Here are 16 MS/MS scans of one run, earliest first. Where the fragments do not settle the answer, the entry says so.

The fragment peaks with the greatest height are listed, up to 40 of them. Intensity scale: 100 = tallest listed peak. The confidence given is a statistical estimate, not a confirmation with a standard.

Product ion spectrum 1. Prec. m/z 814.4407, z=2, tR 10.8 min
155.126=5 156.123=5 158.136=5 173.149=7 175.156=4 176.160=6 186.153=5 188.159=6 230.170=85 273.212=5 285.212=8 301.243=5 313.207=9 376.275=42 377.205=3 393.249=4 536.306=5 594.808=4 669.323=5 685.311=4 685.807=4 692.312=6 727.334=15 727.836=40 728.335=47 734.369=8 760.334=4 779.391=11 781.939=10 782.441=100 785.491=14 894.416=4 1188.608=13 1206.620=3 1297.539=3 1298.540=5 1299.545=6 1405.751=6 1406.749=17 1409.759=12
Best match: (tmt)-M(ox)K(tmt)DQC(cam)DK(tmt)
Reliability: 90%
Theoretical neutral mass: 1626.8678 Da | Cleavages seen: 4 of 6 | Stretches of unproven order: Q4-D6
Fragment ions:
- 376.275: y1
- 779.391: y4
- 894.416: y5
- 377.205: b1
- 785.491: b3-CH4SO
- 1188.608: b6-CH4SO
- 782.441: prec-CH4SO(2+)
- 230.170: intact tag

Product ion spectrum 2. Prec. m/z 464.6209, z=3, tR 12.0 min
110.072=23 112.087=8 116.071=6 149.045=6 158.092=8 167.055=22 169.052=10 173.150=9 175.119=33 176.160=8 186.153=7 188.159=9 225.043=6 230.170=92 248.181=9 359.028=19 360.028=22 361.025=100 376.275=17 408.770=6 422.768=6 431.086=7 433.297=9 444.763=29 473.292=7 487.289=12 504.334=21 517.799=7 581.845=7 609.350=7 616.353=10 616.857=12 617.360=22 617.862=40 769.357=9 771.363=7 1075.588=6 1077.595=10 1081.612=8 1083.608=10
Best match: (tmt)-GK(tmt)EDAGK(tmt)
Reliability: 90%
Theoretical neutral mass: 1390.8389 Da | Cleavages seen: 3 of 6 | Stretches of unproven order: G1-D4
Fragment ions:
- 376.275: y1
- 433.297: y2
- 504.334: y3
- 444.763: b4(2+)
- 230.170: intact tag

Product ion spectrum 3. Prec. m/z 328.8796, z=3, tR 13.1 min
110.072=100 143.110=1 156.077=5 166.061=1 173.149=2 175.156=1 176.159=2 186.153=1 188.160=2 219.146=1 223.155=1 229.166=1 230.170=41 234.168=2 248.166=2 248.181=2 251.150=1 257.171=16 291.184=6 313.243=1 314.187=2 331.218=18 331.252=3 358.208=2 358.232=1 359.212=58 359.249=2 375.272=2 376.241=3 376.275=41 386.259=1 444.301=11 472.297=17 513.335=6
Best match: (ac)-SIGVPIK(tmt)
Reliability: 60%
Fragment ions:
- 376.275: y1
- 229.166: y4(3+)
- 359.249: y1-NH3
- 230.170: intact tag

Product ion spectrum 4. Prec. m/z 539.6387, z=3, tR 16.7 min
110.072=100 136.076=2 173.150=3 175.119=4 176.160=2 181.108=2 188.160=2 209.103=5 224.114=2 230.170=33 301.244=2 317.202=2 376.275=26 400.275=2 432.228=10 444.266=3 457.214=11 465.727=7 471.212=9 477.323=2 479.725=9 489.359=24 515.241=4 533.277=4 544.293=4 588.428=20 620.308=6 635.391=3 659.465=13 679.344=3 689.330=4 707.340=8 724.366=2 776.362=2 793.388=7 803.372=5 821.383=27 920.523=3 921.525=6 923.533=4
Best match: (tmt)-SDTSSNHAVLK(tmt)
Reliability: 99%
Theoretical neutral mass: 1615.8935 Da | Cleavages seen: 10 of 10 | Stretches of unproven order: none
Fragment ions:
- 376.275: y1
- 489.359: y2
- 588.428: y3
- 659.465: y4
- 317.202: b1
- 432.228: b2
- 533.277: b3
- 620.308: b4
- 707.340: b5
- 821.383: b6
- 479.725: b7(2+)
- 515.241: b8(2+)
- 689.330: b5-H2O
- 803.372: b6-H2O
- 471.212: b7-NH3(2+)
- 679.344: a5
- 793.388: a6
- 181.108: int. HA-CO
- 209.103: int. HA
- 110.072: imm(H)
- 230.170: intact tag

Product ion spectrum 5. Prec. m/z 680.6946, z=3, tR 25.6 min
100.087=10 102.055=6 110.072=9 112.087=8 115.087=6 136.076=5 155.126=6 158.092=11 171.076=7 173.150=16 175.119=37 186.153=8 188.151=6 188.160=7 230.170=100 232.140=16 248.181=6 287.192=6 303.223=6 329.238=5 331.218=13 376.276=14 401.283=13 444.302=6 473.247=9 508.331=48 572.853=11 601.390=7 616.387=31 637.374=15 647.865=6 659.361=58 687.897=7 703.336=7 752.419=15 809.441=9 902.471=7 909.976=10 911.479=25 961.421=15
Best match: (tmt)-TLK(tmt)VDEETENTM(ox)R
Reliability: 99%
Theoretical neutral mass: 2039.0611 Da | Cleavages seen: 10 of 12 | Stretches of unproven order: V4-D5, T11-M12
Fragment ions:
- 175.119: y1
- 331.218: b1
- 444.302: b2
- 401.283: b3(2+)
- 508.331: b5(2+)
- 572.853: b6(2+)
- 637.374: b7(2+)
- 687.897: b8(2+)
- 752.419: b9(2+)
- 809.441: b10(2+)
- 158.092: y1-NH3
- 473.247: y4-CH4SO
- 703.336: y6-CH4SO
- 961.421: y8-CH4SO
- 303.223: a1
- 659.361: prec-CH4SO(3+)
- 102.055: imm(E)
- 112.087: imm(R-NH3)
- 230.170: intact tag

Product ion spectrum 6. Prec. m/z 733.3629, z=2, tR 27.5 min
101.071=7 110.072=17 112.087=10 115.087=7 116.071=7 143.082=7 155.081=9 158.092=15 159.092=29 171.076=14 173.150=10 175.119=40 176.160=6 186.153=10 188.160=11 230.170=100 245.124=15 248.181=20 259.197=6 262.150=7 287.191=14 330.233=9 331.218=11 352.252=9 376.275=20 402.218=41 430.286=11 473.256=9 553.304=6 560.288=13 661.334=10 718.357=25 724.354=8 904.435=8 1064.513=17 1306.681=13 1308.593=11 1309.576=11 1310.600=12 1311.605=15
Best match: (tmt)-GDASTGWNSVSR
Reliability: 99%
Theoretical neutral mass: 1464.7160 Da | Cleavages seen: 9 of 11 | Stretches of unproven order: N8-V10
Fragment ions:
- 175.119: y1
- 262.150: y2
- 1064.513: y10
- 287.191: b1
- 402.218: b2
- 473.256: b3
- 560.288: b4
- 661.334: b5
- 718.357: b6
- 904.435: b7
- 158.092: y1-NH3
- 245.124: y2-NH3
- 259.197: a1
- 724.354: prec-H2O(2+)
- 112.087: imm(R-NH3)
- 159.092: imm(W)
- 230.170: intact tag

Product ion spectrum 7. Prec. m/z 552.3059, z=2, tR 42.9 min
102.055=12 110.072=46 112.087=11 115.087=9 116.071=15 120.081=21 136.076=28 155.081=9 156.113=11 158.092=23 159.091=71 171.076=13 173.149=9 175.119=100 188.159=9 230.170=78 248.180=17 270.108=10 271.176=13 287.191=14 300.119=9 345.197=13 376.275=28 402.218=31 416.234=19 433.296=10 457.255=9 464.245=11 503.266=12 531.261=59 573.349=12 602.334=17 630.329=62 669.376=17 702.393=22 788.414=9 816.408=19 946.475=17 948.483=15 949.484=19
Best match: (tmt)-GDEVWLR
Reliability: 99%
Theoretical neutral mass: 1102.5974 Da | Cleavages seen: 6 of 6 | Stretches of unproven order: none
Fragment ions:
- 175.119: y1
- 573.349: y4
- 702.393: y5
- 287.191: b1
- 402.218: b2
- 531.261: b3
- 630.329: b4
- 816.408: b5
- 158.092: y1-NH3
- 271.176: y2-NH3
- 457.255: y3-NH3
- 503.266: a3
- 602.334: a4
- 788.414: a5
- 102.055: imm(E)
- 112.087: imm(R-NH3)
- 159.091: imm(W)
- 230.170: intact tag

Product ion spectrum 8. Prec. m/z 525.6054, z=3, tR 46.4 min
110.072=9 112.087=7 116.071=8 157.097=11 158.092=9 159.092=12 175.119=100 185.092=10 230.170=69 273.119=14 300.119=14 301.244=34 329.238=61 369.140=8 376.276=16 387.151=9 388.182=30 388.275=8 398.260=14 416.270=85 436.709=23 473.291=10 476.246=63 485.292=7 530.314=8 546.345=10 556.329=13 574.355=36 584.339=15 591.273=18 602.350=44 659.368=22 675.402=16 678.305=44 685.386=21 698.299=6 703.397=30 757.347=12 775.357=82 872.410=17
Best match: (tmt)-VSWTPPSDSVDR
Reliability: 99%
Theoretical neutral mass: 1573.7939 Da | Cleavages seen: 9 of 11 | Stretches of unproven order: S9-D11
Fragment ions:
- 175.119: y1
- 476.246: y4
- 591.273: y5
- 678.305: y6
- 775.357: y7
- 388.182: y7(2+)
- 872.410: y8
- 436.709: y8(2+)
- 329.238: b1
- 416.270: b2
- 602.350: b3
- 703.397: b4
- 158.092: y1-NH3
- 273.119: y2-NH3
- 757.347: y7-H2O
- 398.260: b2-H2O
- 584.339: b3-H2O
- 685.386: b4-H2O
- 301.244: a1
- 388.275: a2
- 574.355: a3
- 675.402: a4
- 157.097: int. PS-CO
- 185.092: int. PS
- 300.119: int. PSD
- 387.151: int. PSDS
- 112.087: imm(R-NH3)
- 159.092: imm(W)
- 230.170: intact tag

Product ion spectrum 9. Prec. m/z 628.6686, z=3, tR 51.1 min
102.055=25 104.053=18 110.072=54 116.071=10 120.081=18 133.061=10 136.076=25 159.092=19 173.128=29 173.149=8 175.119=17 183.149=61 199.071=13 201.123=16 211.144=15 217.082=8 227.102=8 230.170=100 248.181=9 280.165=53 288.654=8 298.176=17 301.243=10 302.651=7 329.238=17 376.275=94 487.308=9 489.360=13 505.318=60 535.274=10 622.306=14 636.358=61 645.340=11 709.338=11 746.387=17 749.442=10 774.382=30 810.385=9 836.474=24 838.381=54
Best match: (tmt)-GM(ox)TSSEPISIMEK(tmt)
Reliability: 99%
Theoretical neutral mass: 1882.9786 Da | Cleavages seen: 9 of 12 | Stretches of unproven order: G1-T3, P7-I8
Fragment ions:
- 376.275: y1
- 505.318: y2
- 636.358: y3
- 749.442: y4
- 836.474: y5
- 535.274: b3
- 622.306: b4
- 709.338: b5
- 838.381: b6
- 487.308: y2-H2O
- 645.340: b5-CH4SO
- 774.382: b6-CH4SO
- 810.385: a6
- 280.165: int. PIS-H2O
- 298.176: int. PIS
- 102.055: imm(E)
- 104.053: imm(M)
- 230.170: intact tag

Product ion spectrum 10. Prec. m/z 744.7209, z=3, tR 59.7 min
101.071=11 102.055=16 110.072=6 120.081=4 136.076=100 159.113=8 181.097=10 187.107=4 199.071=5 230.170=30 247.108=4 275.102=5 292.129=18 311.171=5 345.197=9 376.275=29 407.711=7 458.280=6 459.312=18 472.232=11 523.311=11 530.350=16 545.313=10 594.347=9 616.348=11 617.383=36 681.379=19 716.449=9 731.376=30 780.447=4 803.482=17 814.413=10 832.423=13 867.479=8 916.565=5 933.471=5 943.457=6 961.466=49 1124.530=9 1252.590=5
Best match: (tmt)-DLSADTEYQISVSAM(ox)K(tmt)
Reliability: 99%
Theoretical neutral mass: 2231.1397 Da | Cleavages seen: 15 of 15 | Stretches of unproven order: none
Fragment ions:
- 376.275: y1
- 523.311: y2
- 594.347: y3
- 681.379: y4
- 780.447: y5
- 867.479: y6
- 345.197: b1
- 458.280: b2
- 545.313: b3
- 616.348: b4
- 731.376: b5
- 832.423: b6
- 961.466: b7
- 1124.530: b8
- 1252.590: b9
- 459.312: y2-CH4SO
- 530.350: y3-CH4SO
- 617.383: y4-CH4SO
- 716.449: y5-CH4SO
- 803.482: y6-CH4SO
- 916.565: y7-CH4SO
- 814.413: b6-H2O
- 943.457: b7-H2O
- 933.471: a7
- 159.113: int. SV-CO
- 187.107: int. SV
- 292.129: int. YQ
- 101.071: imm(Q)
- 102.055: imm(E)
- 136.076: imm(Y)
- 230.170: intact tag

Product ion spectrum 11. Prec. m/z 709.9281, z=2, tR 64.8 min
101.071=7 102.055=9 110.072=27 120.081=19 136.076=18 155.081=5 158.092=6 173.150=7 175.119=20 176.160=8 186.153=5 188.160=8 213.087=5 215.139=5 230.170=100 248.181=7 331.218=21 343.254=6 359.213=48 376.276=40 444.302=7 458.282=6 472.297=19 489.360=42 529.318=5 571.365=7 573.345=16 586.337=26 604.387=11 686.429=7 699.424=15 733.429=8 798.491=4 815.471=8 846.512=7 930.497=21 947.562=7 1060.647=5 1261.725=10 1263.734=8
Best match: (tmt)-ELTLEDLK(tmt)
Reliability: 99%
Theoretical neutral mass: 1417.8434 Da | Cleavages seen: 7 of 7 | Stretches of unproven order: none
Fragment ions:
- 376.276: y1
- 489.360: y2
- 604.387: y3
- 733.429: y4
- 846.512: y5
- 947.562: y6
- 1060.647: y7
- 359.213: b1
- 472.297: b2
- 573.345: b3
- 686.429: b4
- 815.471: b5
- 930.497: b6
- 331.218: a1
- 444.302: a2
- 215.139: int. LT
- 102.055: imm(E)
- 230.170: intact tag

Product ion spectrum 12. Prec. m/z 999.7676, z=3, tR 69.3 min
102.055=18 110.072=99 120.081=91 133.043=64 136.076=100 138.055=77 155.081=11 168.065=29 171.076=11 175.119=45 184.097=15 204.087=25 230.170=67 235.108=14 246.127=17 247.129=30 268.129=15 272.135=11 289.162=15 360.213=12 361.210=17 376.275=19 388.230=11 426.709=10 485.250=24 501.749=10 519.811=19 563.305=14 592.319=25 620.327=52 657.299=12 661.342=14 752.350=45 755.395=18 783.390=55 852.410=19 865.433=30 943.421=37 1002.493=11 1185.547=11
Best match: (tmt)-MTTGYC(cam)IEC(cam)DFEENH(ox)LC(cam)GFVNR
Reliability: 99%
Theoretical neutral mass: 2996.2764 Da | Cleavages seen: 12 of 21 | Stretches of unproven order: I7-E8, C9-H15, G18-F19
Fragment ions:
- 175.119: y1
- 289.162: y2
- 388.230: y3
- 592.319: y5
- 752.350: y6
- 865.433: y7
- 361.210: b1
- 563.305: b3
- 620.327: b4
- 783.390: b5
- 943.421: b6
- 1185.547: b8
- 272.135: y2-NH3
- 755.395: a5
- 102.055: imm(E)
- 110.072: imm(H)
- 120.081: imm(F)
- 133.043: imm(C(cam))
- 136.076: imm(Y)
- 230.170: intact tag

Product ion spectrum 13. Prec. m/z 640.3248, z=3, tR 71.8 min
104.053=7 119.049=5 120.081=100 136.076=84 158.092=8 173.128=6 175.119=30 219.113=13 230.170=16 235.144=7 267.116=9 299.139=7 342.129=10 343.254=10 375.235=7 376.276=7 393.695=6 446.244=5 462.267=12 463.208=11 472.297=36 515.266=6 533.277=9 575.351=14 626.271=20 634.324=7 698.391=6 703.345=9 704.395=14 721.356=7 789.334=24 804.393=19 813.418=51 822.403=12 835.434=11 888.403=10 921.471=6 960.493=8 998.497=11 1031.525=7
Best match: (tmt)-DTSTSTVYMELSSLR
Reliability: 99%
Theoretical neutral mass: 1917.9556 Da | Cleavages seen: 12 of 14 | Stretches of unproven order: D1-T2, S13-L14
Fragment ions:
- 175.119: y1
- 375.235: y3
- 462.267: y4
- 575.351: y5
- 704.395: y6
- 835.434: y7
- 998.497: y8
- 446.244: b2
- 533.277: b3
- 634.324: b4
- 721.356: b5
- 822.403: b6
- 921.471: b7
- 158.092: y1-NH3
- 515.266: b3-H2O
- 703.345: b5-H2O
- 804.393: b6-H2O
- 104.053: imm(M)
- 136.076: imm(Y)
- 230.170: intact tag

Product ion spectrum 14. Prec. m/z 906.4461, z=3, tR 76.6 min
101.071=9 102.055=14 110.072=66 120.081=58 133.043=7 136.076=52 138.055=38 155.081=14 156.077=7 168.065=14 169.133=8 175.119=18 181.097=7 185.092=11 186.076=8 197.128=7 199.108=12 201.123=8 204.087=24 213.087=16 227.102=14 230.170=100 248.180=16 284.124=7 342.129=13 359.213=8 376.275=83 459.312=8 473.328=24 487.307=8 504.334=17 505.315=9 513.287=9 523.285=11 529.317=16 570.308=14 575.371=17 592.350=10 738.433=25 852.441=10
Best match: (tmt)-GLEWM(ox)GGFDPEDGETIYAQK(tmt)
Reliability: 90%
Theoretical neutral mass: 2716.3096 Da | Cleavages seen: 5 of 19 | Stretches of unproven order: G1-E3, W4-I16
Fragment ions:
- 376.275: y1
- 504.334: y2
- 575.371: y3
- 738.433: y4
- 529.317: b3
- 487.307: y2-NH3
- 342.129: int. DPE
- 101.071: imm(Q)
- 102.055: imm(E)
- 120.081: imm(F)
- 136.076: imm(Y)
- 230.170: intact tag

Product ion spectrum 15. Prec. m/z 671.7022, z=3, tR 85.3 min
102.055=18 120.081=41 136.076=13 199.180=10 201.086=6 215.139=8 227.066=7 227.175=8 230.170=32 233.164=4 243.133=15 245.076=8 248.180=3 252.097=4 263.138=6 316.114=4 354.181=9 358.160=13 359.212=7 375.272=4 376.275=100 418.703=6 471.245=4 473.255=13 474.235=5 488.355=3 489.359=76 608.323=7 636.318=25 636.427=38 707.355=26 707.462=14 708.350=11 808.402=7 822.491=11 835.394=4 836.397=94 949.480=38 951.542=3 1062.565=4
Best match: (tmt)-ENYAELLEDAFLK(tmt)
Reliability: 99%
Theoretical neutral mass: 2012.0872 Da | Cleavages seen: 12 of 12 | Stretches of unproven order: none
Fragment ions:
- 376.275: y1
- 489.359: y2
- 636.427: y3
- 707.462: y4
- 822.491: y5
- 951.542: y6
- 359.212: b1
- 473.255: b2
- 636.318: b3
- 707.355: b4
- 836.397: b5
- 949.480: b6
- 1062.565: b7
- 608.323: a3
- 808.402: a5
- 199.180: int. LL-CO
- 201.086: int. AE
- 215.139: int. EL-CO
- 227.066: int. ED-H2O
- 227.175: int. LL
- 243.133: int. EL
- 245.076: int. ED
- 316.114: int. EDA
- 358.160: int. LED
- 471.245: int. LLED
- 102.055: imm(E)
- 120.081: imm(F)
- 136.076: imm(Y)
- 230.170: intact tag

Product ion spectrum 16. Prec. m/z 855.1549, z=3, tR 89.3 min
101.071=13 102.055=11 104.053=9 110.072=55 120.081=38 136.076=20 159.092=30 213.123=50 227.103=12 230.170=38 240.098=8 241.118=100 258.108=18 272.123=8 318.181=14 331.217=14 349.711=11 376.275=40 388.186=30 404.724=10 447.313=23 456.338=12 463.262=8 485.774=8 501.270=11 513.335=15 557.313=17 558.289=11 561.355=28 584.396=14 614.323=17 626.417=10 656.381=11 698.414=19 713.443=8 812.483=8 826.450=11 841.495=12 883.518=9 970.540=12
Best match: (tmt)-LIQEQEQELVGALAADLHK(tmt)
Reliability: 99%
Theoretical neutral mass: 2562.4423 Da | Cleavages seen: 10 of 18 | Stretches of unproven order: L1-I2, Q7-L13, A15-D16
Fragment ions:
- 376.275: y1
- 513.335: y2
- 626.417: y3
- 812.483: y5
- 883.518: y6
- 456.338: b2
- 584.396: b3
- 713.443: b4
- 841.495: b5
- 970.540: b6
- 258.108: int. AAD
- 101.071: imm(Q)
- 102.055: imm(E)
- 110.072: imm(H)
- 230.170: intact tag

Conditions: The sample analysed here came from Homo sapiens. Cross-sectional case-control study comparing the corneal stroma proteome of eyes with low versus high myopia, using lenticules removed during small incision lenticule extraction surgery. Nine eyes per group were pooled into three mixtures per group, labelled with TMT and analysed together in one multiplex split into fractions; key proteins were validated by PRM. The sample: run type: fraction series; material: corneal stroma tissue (surgical lenticule); clinical group: myopia; tmt channels: low myopia (3 pools) and high myopia (3 pools); fraction: fraction 5. Digested with trypsin. The mass spectrometer used was Q Exactive, with HCD as the fragmentation method.